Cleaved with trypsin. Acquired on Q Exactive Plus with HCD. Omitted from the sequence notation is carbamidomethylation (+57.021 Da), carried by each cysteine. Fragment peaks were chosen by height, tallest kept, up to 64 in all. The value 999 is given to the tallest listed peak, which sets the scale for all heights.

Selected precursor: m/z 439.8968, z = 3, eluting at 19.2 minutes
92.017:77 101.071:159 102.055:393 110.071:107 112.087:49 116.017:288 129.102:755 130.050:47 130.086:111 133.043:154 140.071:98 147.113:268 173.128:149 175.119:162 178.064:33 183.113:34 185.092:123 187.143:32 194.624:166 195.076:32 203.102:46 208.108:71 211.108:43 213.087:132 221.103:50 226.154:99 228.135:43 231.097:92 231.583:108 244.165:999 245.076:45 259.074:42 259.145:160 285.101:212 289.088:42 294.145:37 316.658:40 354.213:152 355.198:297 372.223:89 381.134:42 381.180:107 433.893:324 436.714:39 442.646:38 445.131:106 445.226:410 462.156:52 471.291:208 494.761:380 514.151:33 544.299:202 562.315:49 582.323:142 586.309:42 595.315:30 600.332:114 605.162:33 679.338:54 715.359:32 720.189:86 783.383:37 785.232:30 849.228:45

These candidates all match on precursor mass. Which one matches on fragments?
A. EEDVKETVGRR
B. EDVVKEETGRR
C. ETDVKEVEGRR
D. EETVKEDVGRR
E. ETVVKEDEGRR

ETVVKEDEGRR, labeled E.

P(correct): 0.99
What each peak is: 175.119: y1, 194.624: y3^2, 259.145: y4^2, 316.658: y5^2, 381.180: y6^2, 445.226: y7^2, 494.761: y8^2, 544.299: y9^2, 231.097: b2, 436.714: y7-NH3^2, 586.309: y10-NH3^2, 213.087: b2-H2O, 783.383: b7-H2O, 102.055: a1, 203.102: a2, 433.893: precursor-H2O^3, 112.087: immonium R-NH3